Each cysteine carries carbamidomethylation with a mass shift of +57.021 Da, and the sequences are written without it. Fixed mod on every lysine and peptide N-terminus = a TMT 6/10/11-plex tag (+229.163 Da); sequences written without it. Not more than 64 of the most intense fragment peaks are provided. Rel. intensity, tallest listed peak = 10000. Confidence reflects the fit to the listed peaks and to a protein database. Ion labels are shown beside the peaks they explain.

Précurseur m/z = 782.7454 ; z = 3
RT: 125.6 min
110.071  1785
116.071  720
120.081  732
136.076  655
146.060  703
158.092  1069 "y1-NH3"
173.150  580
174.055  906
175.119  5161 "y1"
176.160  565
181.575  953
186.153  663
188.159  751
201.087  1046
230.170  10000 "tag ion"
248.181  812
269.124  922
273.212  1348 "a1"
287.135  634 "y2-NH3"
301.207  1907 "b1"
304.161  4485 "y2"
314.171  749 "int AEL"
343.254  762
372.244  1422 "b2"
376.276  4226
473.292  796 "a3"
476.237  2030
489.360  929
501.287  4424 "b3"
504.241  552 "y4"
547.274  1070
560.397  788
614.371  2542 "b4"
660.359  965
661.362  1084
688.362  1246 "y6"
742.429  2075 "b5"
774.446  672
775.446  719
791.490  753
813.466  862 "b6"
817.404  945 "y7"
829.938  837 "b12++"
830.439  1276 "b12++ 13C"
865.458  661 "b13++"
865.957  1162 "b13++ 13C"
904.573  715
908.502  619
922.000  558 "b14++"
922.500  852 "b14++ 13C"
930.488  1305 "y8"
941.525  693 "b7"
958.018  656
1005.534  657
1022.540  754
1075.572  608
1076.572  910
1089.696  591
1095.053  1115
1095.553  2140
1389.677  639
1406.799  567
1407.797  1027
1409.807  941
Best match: AAELQAQW[+3.9949]ERLEALAEER (fairly high)
PTMs: oxidation to kynurenine on W8
Explained intensity: 56%
Backbone bonds with an ion: 14 of 17
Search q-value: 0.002
Protein match: Spectrin beta chain (Sptbn2, Q68FG2)
Taxon: Mus musculus
Precursor neutral mass: 2345.214 Da

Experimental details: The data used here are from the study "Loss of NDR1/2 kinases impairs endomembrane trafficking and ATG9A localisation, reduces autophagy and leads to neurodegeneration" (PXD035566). The sample was sourced from Mus musculus. Sample conditions: strain: C57BL/6J background; material: hippocampus; time: postnatal day 20; extract: total proteome (phospho-enrichment flow-through), high-pH reversed-phase fraction; tmt mix: 5 control and 5 Ndr1/2 double knockout hippocampi; fraction: high-pH fraction 4. Digestion: trypsin. Precursors were fragmented using HCD; instrument: Orbitrap Eclipse.